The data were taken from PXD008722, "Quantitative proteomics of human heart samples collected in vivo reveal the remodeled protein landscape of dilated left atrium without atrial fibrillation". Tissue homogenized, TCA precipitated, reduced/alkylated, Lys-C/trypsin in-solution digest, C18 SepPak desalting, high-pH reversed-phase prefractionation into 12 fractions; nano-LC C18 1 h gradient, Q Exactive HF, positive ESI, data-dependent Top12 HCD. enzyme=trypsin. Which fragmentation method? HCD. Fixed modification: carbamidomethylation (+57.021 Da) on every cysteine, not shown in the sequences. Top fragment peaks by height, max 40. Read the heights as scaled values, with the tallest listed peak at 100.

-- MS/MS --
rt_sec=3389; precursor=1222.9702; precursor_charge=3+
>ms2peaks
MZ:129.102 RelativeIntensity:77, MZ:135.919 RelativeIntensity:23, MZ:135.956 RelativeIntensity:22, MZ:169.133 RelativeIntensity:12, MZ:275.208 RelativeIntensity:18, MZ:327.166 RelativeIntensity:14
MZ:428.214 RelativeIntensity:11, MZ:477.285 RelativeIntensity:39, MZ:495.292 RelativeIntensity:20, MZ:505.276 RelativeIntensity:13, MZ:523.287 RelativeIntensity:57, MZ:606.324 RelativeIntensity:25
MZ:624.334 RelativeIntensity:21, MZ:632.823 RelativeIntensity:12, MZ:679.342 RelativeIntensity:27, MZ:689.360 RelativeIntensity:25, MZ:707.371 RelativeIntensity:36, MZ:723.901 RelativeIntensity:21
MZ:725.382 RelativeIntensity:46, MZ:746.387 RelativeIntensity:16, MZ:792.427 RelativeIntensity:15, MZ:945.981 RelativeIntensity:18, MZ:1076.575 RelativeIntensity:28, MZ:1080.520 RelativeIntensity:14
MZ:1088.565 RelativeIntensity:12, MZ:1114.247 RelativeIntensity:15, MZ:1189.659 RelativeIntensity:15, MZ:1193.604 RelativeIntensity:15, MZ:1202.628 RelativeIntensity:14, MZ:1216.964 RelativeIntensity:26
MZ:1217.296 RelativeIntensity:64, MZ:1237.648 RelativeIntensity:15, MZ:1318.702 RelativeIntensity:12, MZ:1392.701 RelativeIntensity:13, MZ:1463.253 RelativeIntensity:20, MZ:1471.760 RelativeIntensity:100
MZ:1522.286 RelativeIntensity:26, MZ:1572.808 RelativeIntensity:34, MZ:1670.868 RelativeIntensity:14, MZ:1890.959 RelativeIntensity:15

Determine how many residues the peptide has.
It contains 35 residues.

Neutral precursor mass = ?
M = (m/z − 1.00728) × 3 = 3665.889 Da.

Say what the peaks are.
275.21,y2
477.29,y4
679.34,y6
792.43,y7
1076.58,y10
1189.66,y11
1318.70,y12
723.90,y13++
1890.96,y18
945.98,y18++
1088.57,y21++
1237.65,y24++
1471.76,y28++
1522.29,y29++
1572.81,y30++
1670.87,y32++
1114.25,y32+++
327.17,b3
523.29,b5
624.33,b6
725.38,b7
1080.52,b10
1193.60,b11
632.82,b12++
1392.70,b13
746.39,b14++
129.10,y1-H2O
1463.25,y28-NH3++
505.28,b5-H2O
606.32,b6-H2O
707.37,b7-H2O
495.29,a5
1216.96,p-H2O+++
1217.30,p-NH3+++

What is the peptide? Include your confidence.
* [Gln->pyro-Glu]-QSKPVTTPEEIAQVATISANGDKEIGNIISDAMKK, 99%